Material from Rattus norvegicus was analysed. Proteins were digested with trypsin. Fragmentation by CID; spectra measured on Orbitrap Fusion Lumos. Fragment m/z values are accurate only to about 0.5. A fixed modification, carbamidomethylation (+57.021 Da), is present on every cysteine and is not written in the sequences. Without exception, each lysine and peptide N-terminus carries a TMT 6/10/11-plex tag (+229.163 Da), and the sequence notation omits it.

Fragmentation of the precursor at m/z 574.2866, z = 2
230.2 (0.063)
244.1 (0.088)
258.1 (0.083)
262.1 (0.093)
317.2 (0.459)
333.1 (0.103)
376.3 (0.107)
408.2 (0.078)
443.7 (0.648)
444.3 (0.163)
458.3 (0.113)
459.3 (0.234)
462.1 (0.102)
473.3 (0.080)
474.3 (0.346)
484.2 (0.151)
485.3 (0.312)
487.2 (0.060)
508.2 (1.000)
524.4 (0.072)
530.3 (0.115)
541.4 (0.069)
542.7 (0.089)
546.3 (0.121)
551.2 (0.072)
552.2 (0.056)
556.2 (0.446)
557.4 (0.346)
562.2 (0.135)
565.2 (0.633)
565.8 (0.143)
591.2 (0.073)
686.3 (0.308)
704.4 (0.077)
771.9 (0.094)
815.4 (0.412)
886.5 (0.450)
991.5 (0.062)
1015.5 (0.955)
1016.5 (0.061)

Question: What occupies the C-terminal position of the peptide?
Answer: Asparagine, symbol N.

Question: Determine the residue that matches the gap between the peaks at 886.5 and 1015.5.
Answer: Taking the difference yields 129.0, in agreement with glutamate (E), residue mass 129.0.

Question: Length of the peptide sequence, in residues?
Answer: A total of 8 residues.

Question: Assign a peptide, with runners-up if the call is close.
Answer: EVVEEAEN (almost certain)

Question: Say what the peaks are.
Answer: y2-H2O (244.1) | y2 (262.1) | y3 (333.1) | b2 (458.3) | y4 (462.1) | prec-H2O 2+ (565.2) | y5 (591.2) | b4 (686.3) | b5 (815.4) | b6 (886.5) | b7 (1015.5) | b7 isotope (1016.5)

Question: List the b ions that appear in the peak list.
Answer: b2, b4, b5, b6 and b7.

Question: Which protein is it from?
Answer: Prothymosin alpha (Ptma, P06302), residues 22 to 29; it is shared, with other genes numbering 4.

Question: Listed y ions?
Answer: y2, y3, y4 and y5.

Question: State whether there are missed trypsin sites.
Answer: Count: 0.